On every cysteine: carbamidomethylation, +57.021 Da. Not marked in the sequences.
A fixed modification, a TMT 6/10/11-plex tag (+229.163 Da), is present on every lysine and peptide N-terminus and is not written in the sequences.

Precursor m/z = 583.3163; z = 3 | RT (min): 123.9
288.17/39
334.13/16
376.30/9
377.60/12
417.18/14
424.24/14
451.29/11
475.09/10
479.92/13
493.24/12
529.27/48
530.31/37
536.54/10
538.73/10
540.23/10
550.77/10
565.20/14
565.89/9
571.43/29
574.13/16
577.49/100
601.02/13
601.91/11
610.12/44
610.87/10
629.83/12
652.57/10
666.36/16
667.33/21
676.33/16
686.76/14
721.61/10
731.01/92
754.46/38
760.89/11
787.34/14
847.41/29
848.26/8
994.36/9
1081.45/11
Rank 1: LADFNGFSHLELR (0.99)
Molecular formula: C77[13C]4H123N20[15N]O22; Calculated mass: 1746.9256 Da; Mass error: +0.8 ppm; Share of listed intensity explained: 72%; Cleavages seen: 10 of 12; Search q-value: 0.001; Protein: Agrin (AGRN, O00468); Residues: 1637-1649; Organism: Homo sapiens; Precursor neutral mass: 1746.927 Da; Peptide ends: one end was not made by the enzyme
Fragment matches: 288.17 [y2], 417.18 [y3], 530.31 [y4], 667.33 [y5], 334.13 [y5 2+], 754.46 [y6], 377.60 [y6 2+], 451.29 [y7 2+], 479.92 [y8 2+], 529.27 [b3], 676.33 [b4], 847.41 [b6], 424.24 [b6 2+], 994.36 [b7], 1081.45 [b8], 666.36 [b10 2+], 731.01 [b11 2+], 787.34 [b12 2+], 610.12 [b9 2+ or y10 2+], 577.49 [precursor-H2O 3+], 848.26 [b6 isotope]

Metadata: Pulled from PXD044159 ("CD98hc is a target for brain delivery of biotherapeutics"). Sample from Homo sapiens. The proteins were cleaved with trypsin. The spectra come from Orbitrap Fusion, and fragmentation was by CID. MS2 resolution: low (0.5 m/z tolerance).